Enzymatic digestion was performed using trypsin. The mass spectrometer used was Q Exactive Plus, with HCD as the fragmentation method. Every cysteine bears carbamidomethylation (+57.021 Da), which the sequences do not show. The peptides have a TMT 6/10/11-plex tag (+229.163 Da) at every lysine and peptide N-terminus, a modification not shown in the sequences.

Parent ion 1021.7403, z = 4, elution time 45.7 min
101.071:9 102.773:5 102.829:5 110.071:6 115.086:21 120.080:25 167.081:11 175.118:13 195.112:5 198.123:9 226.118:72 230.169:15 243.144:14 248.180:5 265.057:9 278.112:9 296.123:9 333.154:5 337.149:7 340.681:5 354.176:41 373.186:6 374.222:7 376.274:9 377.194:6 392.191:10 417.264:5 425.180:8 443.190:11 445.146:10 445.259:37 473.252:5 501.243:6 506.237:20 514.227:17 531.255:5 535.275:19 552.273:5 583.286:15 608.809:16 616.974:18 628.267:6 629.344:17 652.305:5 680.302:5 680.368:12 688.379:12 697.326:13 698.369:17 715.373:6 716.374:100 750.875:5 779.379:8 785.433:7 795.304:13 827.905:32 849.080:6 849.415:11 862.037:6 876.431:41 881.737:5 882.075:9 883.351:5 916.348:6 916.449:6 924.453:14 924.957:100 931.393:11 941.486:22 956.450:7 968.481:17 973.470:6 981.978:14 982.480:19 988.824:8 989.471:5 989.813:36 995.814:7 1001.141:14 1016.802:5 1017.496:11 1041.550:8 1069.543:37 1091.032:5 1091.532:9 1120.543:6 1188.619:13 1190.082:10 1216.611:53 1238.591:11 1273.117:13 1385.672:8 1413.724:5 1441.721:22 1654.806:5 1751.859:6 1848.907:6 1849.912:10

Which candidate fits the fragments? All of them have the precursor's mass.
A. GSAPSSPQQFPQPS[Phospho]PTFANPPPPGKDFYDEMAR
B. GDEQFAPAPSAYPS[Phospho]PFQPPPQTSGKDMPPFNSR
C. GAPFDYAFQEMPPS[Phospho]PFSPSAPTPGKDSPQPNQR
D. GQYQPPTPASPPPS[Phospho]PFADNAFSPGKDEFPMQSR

A, i.e. GSAPSSPQQFPQPS[Phospho]PTFANPPPPGKDFYDEMAR. b and y ions matched to peaks: 26 for A, 2 for B, 1 for C and 1 for D.

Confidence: 95%
Fragment annotation: y14 2+ = 924.957; b6 = 716.374; internal PQ = 226.118; b10 = 1216.611; y13 2+ = 876.431; internal PQQ = 354.176; b9 = 1069.543; b3 = 445.259; y12 2+ = 827.905; imm(F) = 120.080; b8 = 941.486; b12 = 1441.721; y4 = 506.237; y15 2+ isotope = 982.480; y14 3+ = 616.974; b5 = 629.344; b6-H2O = 698.369; whole tag = 230.169; y15 2+ = 981.978; b8-NH3 = 924.453; y1 = 175.118; y21-H3PO4 2+ = 1273.117; a10 = 1188.619; a6 = 688.379; y7 = 931.393; y16 2+ = 1017.496; y19 2+ = 1190.082; y14 isotope = 1849.912; internal PS[Phospho] = 265.057; y21 3+ isotope = 882.075; internal PQ-CO = 198.123; imm(Q) = 101.071; y17 2+ isotope = 1091.532; y11 2+ = 779.379; y9-H2O = 1385.672; a9 = 1041.550; b2 = 374.222; y13 = 1751.859; y14 = 1848.907; y15-NH3 2+ = 973.470; internal PQQF = 501.243; y3 = 377.194; internal QFP = 373.186; y14-NH3 2+ = 916.449; internal PTFAN = 531.255; y12 = 1654.806; y12 3+ = 552.273; internal PP = 195.112; y17 2+ = 1091.032; a3 = 417.264; a12 = 1413.724; y21 3+ = 881.737; internal FAN = 333.154